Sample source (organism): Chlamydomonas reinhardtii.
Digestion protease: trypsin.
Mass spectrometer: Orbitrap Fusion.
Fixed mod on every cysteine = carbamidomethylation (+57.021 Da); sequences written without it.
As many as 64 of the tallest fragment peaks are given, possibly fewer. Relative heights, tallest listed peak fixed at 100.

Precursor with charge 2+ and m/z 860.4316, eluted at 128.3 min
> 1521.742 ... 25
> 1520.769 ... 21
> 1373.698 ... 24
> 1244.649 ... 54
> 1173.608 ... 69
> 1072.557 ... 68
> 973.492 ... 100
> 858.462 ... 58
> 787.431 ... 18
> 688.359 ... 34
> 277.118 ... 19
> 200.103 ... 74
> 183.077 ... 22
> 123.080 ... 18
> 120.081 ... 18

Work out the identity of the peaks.
120.081: imm. F; 183.077: b2-17; 200.103: b2; 277.118: int(FE); 688.359: y6; 787.431: y7; 858.462: y8; 973.492: y9; 1072.557: y10; 1173.608: y11; 1244.649: y12; 1373.698: y13; 1520.769: y14

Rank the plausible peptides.
AQFEATVDAVAAELER 99%

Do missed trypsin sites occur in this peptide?
Count: 0.